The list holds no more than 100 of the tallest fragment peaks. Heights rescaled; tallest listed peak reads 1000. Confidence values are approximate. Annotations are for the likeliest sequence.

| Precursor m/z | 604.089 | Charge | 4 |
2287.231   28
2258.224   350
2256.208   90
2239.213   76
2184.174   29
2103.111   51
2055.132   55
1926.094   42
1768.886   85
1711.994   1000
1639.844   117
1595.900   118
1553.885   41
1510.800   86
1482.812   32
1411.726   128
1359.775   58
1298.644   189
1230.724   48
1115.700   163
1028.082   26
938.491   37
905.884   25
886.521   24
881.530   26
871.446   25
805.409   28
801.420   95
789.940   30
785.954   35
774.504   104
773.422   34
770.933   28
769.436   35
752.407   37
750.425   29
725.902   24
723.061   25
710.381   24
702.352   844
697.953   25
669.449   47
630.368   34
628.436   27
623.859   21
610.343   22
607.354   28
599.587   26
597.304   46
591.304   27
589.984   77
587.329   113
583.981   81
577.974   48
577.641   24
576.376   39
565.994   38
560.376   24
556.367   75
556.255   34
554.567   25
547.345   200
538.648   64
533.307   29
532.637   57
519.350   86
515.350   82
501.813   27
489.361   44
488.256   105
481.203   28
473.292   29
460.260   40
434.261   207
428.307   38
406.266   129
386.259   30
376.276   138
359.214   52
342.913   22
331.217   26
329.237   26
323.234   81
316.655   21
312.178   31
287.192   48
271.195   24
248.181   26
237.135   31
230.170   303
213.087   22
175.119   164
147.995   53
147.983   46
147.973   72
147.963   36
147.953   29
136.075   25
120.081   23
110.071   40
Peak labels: {"175.12": "y1", "230.17": "intact tag", "323.23": "y3^2", "331.22": "a1", "359.21": "b1", "460.26": "a2", "488.26": "b2", "501.81": "y6^2", "515.35": "y2-NH3", "587.33": "b3", "599.59": "parent-H2O^4", "607.35": "y8-NH3^2", "628.44": "y3-NH3", "702.35": "b4", "710.38": "internal PREDLV", "773.42": "a5", "774.50": "y4", "801.42": "b5", "886.52": "y5-NH3", "1115.70": "y7", "1230.72": "y8", "1298.64": "b9", "1359.78": "y9", "1411.73": "b10", "1482.81": "a11", "1510.80": "b11", "1595.90": "y11-NH3", "1639.84": "b12", "1711.99": "y12", "1768.89": "b13", "1926.09": "y14", "2055.13": "y15", "2239.21": "b15"}
Possible identities:
1. [TMT6plex]-EEVDVPREDLVEEIK[TMT6plex]R	firm
Molecular formula: C99[13C]8H179N25[15N]2O35
Share of listed intensity explained: 57%
Bond coverage: 13 of 15
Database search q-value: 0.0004
Protein: Histidine--tRNA ligase, cytoplasmic (HARS1, A0A8C0RDL4)
Protein's organism: Canis lupus
Residues whose order the peaks leave open: P6-R7, I14-K15

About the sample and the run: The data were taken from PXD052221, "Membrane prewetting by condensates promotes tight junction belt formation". organism=Canis lupus familiaris. Experimental condition: strain: MDCK-II. Protein digestion was performed with trypsin. MS used: Orbitrap Fusion Lumos.